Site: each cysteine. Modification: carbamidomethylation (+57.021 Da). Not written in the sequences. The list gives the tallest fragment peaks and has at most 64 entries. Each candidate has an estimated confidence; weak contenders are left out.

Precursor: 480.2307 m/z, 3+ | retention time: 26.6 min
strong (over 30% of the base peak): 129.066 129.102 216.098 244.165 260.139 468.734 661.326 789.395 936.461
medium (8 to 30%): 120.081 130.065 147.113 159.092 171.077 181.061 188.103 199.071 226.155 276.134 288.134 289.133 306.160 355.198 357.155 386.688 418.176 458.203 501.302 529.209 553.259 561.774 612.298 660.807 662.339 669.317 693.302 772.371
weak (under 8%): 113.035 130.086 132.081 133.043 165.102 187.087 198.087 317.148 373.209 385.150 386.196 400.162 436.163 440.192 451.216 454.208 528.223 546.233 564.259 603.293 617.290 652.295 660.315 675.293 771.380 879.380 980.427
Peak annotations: y(1) 147.113 | y(2) 244.165 | y(3) 373.209 | y(4) 501.302 | y(6) 789.395 | y(7) 936.461 | y(7)++ 468.734 | y(8)++ 561.774 | y(9)++ 612.298 | y(10)++ 669.317 | b(2) 216.098 | b(3) 317.148 | y(1)-H2O 129.102 | y(1)-NH3 130.086 | y(2)-H2O 226.155 | y(3)-H2O 355.198 | y(6)-H2O 771.380 | y(6)-NH3 772.371 | y(6)-H2O++ 386.196 | y(6)-NH3++ 386.688 | y(8)-NH3++ 553.259 | y(9)-H2O++ 603.293 | y(10)-H2O++ 660.315 | y(10)-NH3++ 660.807 | b(2)-H2O 198.087 | b(2)-NH3 199.071 | a(2) 188.103 | int TW-CO 260.139 | int FQ 276.134 | int TW 288.134 | int CK 289.133 | int CKE-H2O 400.162 | int CKE 418.176 | int FQC 436.163 | int QCKE 546.233 | int FQCK 564.259 | imm. F 120.081 | imm. C(cam) 133.043 | imm. W 159.092
Matches:
* TNTWFQCKEPK (99%)
Molecular formula: C64H95N17O19S | Monoisotopic mass: 1437.6711 Da | Error: -0.6 ppm | Matched intensity: 74%

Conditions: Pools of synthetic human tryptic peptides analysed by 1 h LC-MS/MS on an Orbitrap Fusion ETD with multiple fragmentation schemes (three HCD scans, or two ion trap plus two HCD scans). Conditions of this sample: run type: standard. The fragments were produced by HCD. The peptides are synthetic standards.